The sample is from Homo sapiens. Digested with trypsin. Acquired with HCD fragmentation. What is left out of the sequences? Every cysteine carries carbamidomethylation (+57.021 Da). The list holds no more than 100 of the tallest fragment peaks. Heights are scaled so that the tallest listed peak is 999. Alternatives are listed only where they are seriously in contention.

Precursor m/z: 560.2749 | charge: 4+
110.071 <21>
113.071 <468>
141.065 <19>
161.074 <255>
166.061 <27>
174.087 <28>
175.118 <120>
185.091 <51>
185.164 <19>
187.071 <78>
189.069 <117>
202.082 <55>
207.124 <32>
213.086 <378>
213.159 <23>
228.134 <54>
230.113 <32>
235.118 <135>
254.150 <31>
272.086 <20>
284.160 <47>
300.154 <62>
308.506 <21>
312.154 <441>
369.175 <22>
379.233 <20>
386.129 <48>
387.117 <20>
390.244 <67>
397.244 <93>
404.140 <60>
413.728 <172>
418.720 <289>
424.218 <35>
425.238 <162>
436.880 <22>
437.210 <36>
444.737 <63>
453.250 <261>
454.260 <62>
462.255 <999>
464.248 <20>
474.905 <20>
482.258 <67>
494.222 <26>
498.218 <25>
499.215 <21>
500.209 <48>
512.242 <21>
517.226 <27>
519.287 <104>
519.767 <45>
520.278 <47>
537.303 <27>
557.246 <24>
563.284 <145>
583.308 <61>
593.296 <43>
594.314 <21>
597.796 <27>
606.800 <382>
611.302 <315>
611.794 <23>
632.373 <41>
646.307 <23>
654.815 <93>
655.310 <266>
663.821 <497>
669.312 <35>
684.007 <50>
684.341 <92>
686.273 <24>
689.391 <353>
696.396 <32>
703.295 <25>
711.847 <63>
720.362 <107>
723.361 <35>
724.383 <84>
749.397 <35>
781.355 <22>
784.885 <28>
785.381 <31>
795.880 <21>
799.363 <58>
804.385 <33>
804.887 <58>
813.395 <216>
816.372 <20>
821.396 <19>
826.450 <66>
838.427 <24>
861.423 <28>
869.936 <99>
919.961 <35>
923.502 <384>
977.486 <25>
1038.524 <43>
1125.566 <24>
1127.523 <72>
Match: GMPDVLGELNSSDPHGIESKR, probability 0.99
Modifications: none
Calculated mass: 2237.0746 Da
Mass error: -1.9 ppm
Protein's organism: Homo sapiens
Observed mass: 2237.070 Da
Residues the ladder does not order: G1-M2, P3-V5, S19-K20
Fragment assignments: H immonium at 110.071 | a2 at 161.074 | internal-NS-CO at 174.087 | y1 at 175.118 | internal-PD-CO at 185.091 | internal-VL-CO at 185.164 | internal-GE at 187.071 | b2 at 189.069 | internal-NS at 202.082 | internal-PH-CO at 207.124 | internal-PD at 213.086 | internal-VL at 213.159 | internal-LN at 228.134 | internal-PH at 235.118 | internal-LGE at 300.154 | y8³⁺ at 308.506 | internal-PDV at 312.154 | y3 at 390.244 | internal-NSSD at 404.140 | y7²⁺ at 413.728 | internal-PDVL at 425.238 | internal-HGIE at 437.210 | y8-H2O²⁺ at 453.250 | y8²⁺ at 462.255 | internal-PDVLG at 482.258 | y4 at 519.287 | y9²⁺ at 519.767 | y10²⁺ at 563.284 | y11-H2O²⁺ at 597.796 | y11²⁺ at 606.800 | internal-PDVLGE at 611.302 | y5 at 632.373 | y12-H2O²⁺ at 654.815 | y12-NH3²⁺ at 655.310 | y12²⁺ at 663.821 | y19³⁺ at 684.007 | y19³⁺+i at 684.341 | y6 at 689.391 | y13-NH3²⁺ at 711.847 | y13²⁺ at 720.362 | b8-H2O at 781.355 | y14²⁺ at 784.885 | y14²⁺+i at 785.381 | b8 at 799.363 | y15-H2O²⁺ at 804.385 | y15-NH3²⁺ at 804.887 | y15²⁺ at 813.395 | y7 at 826.450 | y16-NH3²⁺ at 861.423 | y16²⁺ at 869.936 | y8 at 923.502 | y9 at 1038.524 | y10 at 1125.566